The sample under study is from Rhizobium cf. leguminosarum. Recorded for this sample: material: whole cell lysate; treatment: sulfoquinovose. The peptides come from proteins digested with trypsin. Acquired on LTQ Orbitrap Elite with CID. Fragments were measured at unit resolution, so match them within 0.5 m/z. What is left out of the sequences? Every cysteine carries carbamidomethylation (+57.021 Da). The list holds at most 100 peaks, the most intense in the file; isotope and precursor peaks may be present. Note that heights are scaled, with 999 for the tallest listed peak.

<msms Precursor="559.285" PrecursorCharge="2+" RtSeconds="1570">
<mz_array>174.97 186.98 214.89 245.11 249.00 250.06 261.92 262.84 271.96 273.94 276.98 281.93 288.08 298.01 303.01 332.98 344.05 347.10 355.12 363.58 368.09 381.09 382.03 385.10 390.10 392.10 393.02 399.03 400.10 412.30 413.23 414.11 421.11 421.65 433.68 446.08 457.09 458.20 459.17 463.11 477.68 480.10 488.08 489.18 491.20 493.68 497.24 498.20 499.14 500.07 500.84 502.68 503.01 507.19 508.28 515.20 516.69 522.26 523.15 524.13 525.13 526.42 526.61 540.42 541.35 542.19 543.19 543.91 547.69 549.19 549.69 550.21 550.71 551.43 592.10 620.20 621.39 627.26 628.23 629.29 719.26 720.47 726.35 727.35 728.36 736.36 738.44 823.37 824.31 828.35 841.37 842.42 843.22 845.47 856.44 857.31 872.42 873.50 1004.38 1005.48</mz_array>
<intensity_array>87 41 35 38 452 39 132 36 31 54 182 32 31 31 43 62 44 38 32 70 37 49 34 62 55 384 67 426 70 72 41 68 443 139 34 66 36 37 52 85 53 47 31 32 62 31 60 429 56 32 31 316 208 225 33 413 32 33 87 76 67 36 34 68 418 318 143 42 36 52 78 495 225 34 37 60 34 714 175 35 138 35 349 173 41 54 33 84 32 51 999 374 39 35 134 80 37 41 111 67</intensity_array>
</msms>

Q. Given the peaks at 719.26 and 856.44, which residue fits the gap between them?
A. The observed gap, 137.18, agrees with the residue mass of histidine (H), 137.06.

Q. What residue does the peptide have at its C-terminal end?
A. Arginine, symbol R.

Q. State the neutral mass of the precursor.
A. First m/z − 1.00728, then × 2: 1116.555 Da.

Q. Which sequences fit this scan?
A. LYDVEVHSR
Conf.: very high
Lower-ranked matches: n/a

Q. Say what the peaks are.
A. 841.37: y7, 627.26: y5, 550.21: prec-H2O^2, 249.00: a2, 421.11: y7^2, 498.20: y4, 399.03: y3, 392.10: b3, 842.42: y7 iso1, 726.35: y6, 502.68: y8^2, 276.98: b2, 628.23: y5 iso1, 727.35: y6 iso1, 719.26: b6, 856.44: b7, 261.92: y2, 1004.38: y8, 174.97: y1, 463.11: b8-H2O^2 or a4, 823.37: y7-H2O, 857.31: b7 iso1, 400.10: y3 iso1, 393.02: b3 iso1, 1005.48: y8 iso1, 491.20: b4, 620.20: b5, 499.14: y4 iso1, 381.09: y3-H2O

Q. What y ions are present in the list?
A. y1, y2, y3, y4, y5, y6, y7 and y8.

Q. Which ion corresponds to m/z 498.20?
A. It is y4 at m/z 498.20: the last 4 residues (VHSR), charge 1+.